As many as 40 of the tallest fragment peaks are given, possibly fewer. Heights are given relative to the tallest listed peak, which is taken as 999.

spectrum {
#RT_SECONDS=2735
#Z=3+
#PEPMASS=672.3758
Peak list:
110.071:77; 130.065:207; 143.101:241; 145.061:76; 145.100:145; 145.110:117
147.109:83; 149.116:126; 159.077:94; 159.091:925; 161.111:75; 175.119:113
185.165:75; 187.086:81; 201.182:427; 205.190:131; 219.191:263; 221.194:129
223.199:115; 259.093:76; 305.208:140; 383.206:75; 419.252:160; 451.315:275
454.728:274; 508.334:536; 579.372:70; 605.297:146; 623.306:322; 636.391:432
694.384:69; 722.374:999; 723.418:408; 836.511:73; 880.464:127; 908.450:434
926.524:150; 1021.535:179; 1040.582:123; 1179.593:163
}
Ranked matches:
* [iTRAQ8plex]-GC[Carbamidomethyl]TVWLTGLSGAGK[iTRAQ8plex] (confident)
Calculated mass: 2014.1131 Da
Precursor error: -3.7 ppm
Intensity explained: 59%
Measured neutral mass: 2014.106 Da
Order not shown by the fragments: G1-T3, T7-G8
Annotated peaks: y1 = 451.315; y2 = 508.334; y3 = 579.372; y4 = 636.391; y5 = 723.418; y6 = 836.511; b3 = 623.306; b4 = 722.374; b5 = 908.450; b6 = 1021.535; b8 = 1179.593; b3-H2O = 605.297; internal-SG = 145.061; immonium W = 159.091; tag ion = 305.208

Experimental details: For digestion, trypsin was used. What were the spectra measured on? Q Exactive.